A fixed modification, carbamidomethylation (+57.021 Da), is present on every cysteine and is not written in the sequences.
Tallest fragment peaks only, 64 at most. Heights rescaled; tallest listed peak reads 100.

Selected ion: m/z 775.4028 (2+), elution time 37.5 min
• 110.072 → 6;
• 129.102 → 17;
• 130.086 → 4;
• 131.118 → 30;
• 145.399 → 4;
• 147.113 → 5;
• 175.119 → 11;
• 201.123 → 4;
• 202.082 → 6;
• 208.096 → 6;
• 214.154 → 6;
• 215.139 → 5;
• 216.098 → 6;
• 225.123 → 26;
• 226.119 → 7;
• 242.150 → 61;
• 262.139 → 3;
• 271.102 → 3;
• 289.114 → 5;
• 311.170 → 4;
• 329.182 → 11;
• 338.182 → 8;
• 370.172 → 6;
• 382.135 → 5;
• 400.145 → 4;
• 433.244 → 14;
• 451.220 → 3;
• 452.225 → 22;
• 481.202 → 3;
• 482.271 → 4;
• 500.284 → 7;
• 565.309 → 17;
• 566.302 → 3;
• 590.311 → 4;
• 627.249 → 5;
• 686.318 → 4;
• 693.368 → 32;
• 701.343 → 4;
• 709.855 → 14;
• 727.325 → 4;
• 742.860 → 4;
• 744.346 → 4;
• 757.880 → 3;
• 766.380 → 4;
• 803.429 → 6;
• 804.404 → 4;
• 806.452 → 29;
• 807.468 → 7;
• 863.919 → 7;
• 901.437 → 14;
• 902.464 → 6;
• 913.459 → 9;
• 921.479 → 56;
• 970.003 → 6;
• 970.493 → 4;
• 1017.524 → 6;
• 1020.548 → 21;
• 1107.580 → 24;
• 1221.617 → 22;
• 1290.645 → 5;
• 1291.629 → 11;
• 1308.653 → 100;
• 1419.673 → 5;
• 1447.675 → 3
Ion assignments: 175.12: y1; 338.18: y2; 452.23: y3; 565.31: y4; 693.37: y5; 806.45: y6; 921.48: y7; 1020.55: y8; 1107.58: y9; 1221.62: y10; 1308.65: y11; 242.15: b2; 329.18: b3; 744.35: b7; 1290.65: y11-H2O; 1291.63: y11-NH3; 709.86: y12-H2O++; 225.12: b2-NH3; 311.17: b3-H2O; 727.33: b7-NH3; 214.15: a2; 202.08: int(SN); 216.10: int(QS); 271.10: int(SNS-H2O); 289.11: int(SNS)
Peptide candidates:
* IQSNSVDIQINYR | 0.99
Modified residues: none
Theoretical neutral mass: 1548.7896 Da
Explained intensity: 67%
Cleavages seen: 11 of 12
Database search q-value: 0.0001

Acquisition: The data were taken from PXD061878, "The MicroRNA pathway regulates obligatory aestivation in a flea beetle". The biological source of the sample is Psylliodes chrysocephalus. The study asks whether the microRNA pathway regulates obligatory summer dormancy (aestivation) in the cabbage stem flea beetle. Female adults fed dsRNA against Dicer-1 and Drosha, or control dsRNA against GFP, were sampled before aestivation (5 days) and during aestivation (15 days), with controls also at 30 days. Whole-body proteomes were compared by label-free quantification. Recorded for this sample: material: whole body, adult females (pool of 4). The sample was digested using trypsin. Peptides were fragmented with HCD and the spectra were recorded on Q Exactive.